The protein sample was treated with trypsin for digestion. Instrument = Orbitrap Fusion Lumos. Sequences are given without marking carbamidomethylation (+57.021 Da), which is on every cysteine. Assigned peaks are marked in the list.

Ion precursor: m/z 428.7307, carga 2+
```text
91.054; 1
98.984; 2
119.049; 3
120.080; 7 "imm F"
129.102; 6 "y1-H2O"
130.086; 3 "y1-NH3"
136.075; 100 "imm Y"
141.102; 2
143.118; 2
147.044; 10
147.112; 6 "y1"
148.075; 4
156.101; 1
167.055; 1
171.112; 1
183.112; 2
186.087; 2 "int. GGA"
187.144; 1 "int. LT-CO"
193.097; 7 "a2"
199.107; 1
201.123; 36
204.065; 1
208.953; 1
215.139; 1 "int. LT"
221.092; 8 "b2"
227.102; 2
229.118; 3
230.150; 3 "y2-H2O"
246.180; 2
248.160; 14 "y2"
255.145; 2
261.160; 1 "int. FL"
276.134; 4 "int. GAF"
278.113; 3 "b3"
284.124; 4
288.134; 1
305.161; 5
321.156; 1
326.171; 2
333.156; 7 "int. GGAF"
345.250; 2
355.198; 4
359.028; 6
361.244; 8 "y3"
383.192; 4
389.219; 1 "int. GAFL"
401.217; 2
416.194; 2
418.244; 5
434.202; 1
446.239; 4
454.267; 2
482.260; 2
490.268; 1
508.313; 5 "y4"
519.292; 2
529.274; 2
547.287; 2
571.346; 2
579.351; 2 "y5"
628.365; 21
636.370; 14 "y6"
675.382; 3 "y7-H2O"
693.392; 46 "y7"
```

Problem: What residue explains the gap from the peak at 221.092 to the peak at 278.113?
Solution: They sit 57.021 apart, and that matches glycine (G) (residue mass 57.021).

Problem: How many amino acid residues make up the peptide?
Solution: The peptide has 8 residues.

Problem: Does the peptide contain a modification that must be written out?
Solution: No modifications to list.

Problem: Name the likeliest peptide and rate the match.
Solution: YGGAFLTK
Conf.: 0.99

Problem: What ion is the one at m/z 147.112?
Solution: You are looking at y1 at m/z 147.112, which corresponds to the last residue (K), charge 1+.

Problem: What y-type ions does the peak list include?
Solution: y1, y2, y3, y4, y5, y6 and y7.

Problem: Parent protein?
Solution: Retinol dehydrogenase 5 (RDH5, Q92781), residues 237 to 244.